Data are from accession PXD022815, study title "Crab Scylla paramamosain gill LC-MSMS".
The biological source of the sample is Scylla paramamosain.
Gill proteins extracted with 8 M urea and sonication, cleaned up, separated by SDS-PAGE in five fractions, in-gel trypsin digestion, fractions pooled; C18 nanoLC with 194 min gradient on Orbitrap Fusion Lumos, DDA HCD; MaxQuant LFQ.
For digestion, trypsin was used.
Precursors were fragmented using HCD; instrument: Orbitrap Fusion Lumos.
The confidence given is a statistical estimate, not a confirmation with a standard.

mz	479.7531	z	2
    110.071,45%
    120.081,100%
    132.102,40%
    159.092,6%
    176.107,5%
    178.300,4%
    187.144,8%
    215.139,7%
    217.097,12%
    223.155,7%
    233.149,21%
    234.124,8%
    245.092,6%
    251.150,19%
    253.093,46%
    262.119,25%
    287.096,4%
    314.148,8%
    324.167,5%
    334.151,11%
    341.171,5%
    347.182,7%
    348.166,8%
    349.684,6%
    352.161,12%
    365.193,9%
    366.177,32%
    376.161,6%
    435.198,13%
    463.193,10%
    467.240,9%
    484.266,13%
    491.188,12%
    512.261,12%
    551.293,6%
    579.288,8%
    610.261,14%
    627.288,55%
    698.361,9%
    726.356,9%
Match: FNLHDVTL
Probability correct: 0.98
Molecular formula: C44H67N11O13; Calculated monoisotopic mass: 957.4920 Da; Mass error: -0.3 ppm; Matched intensity: 77%; Cleavages seen: 5 of 7; Measured neutral mass: 957.492 Da; Cleavage: one end was not made by the enzyme
Peaks accounted for:
  110.071 imm(H)
  120.081 imm(F)
  132.102 y1+
  215.139 y2-H2O+
  223.155 LH-CO internal
  233.149 y2+
  234.124 a2+
  245.092 b2-NH3+
  251.150 LH internal
  253.093 HD internal
  262.119 b2+
  314.148 b5++
  352.161 HDV internal
  365.193 NLH internal
  366.177 LHD internal
  484.266 a4+
  512.261 b4+
  610.261 b5-NH3+
  627.288 b5+
  698.361 a6+
  726.356 b6+